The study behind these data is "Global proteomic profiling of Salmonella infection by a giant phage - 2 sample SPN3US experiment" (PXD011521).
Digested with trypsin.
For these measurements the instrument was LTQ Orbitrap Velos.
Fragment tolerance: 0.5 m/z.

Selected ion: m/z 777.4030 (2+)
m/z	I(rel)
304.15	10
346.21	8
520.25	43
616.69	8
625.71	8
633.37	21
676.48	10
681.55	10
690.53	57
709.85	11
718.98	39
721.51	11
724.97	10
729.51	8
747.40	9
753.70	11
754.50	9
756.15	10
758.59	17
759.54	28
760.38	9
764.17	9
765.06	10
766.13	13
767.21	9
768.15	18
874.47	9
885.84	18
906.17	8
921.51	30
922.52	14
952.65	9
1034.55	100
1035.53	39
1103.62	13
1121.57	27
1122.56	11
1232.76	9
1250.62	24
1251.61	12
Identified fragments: {"304.15": "y3", "520.25": "y5", "633.37": "y6", "721.51": "b6", "921.51": "b8", "1034.55": "b9", "1121.57": "b10", "1250.62": "b11", "690.53": "b12++", "1103.62": "b10-H2O", "718.98": "b13++ or y13-H2O++", "922.52": "b8 13C", "1035.53": "b9 13C", "1122.56": "b10 13C", "1251.61": "b11 13C"}
Suggested sequence: VLEELHSLLSEEGV (99%)
PTMs: none
Precursor error: -4.5 ppm
Matched intensity: 62%
Neutral mass: 1552.791 Da
Order not shown by the fragments: V1-H6, S7-L8, G13-V14